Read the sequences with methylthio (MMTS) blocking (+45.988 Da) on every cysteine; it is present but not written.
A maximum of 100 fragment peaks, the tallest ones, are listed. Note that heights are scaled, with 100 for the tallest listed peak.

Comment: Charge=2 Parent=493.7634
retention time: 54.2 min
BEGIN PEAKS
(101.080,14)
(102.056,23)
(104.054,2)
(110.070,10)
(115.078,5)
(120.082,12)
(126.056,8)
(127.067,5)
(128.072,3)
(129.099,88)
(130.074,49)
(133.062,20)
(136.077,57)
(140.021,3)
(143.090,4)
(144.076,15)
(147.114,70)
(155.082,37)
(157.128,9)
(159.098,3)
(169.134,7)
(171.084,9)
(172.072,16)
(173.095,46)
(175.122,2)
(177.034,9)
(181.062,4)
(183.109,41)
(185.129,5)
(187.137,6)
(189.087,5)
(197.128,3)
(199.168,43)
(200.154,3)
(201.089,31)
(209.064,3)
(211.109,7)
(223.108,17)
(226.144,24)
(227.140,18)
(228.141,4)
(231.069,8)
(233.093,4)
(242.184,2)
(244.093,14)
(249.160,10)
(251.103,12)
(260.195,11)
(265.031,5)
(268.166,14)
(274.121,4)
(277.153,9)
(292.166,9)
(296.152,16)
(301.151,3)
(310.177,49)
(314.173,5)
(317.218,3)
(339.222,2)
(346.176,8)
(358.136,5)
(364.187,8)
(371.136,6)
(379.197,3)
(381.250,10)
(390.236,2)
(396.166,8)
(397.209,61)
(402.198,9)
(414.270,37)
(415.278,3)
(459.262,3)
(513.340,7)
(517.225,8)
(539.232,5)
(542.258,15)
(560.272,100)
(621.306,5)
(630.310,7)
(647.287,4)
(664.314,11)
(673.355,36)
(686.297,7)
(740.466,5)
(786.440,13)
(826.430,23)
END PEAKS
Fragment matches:
- 147.114: y1+ +K
- 310.177: y2+ +Y
- 397.209: y3+ +S
- 560.272: y4+ +Y
- 673.355: y5+ +I
- 786.440: y6+ +L
- 201.089: b2+ +EA
- 314.173: b3+ +L
- 292.166: y2-H2O+
- 379.197: y3-H2O+
- 542.258: y4-H2O+
- 102.056: a1+
- 173.095: a2+
- 346.176: IYS-H2O internal
- 364.187: IYS internal
- 136.077: Imm-Y
Top candidate: EALIYSYK
Chance of being right: 0.99
Modifications: none
Monoisotopic mass: 985.5120 Da
Share of listed intensity explained: 40%
Precursor neutral mass: 985.512 Da
Stretches of unproven order: E1-A2
Further peaks fit a co-eluting peptide: DQNIVPGIK (2+, m/z 492.28): b2+ 244.093, y3+ 317.218, b3+ 358.136, y4+ 414.270, y5+ 513.340, y7+ 740.466

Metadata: Sample source (organism): Solanum tuberosum. Sample details: material: tuber tissue. Cleaved with trypsin. The measurements were made on Q Exactive.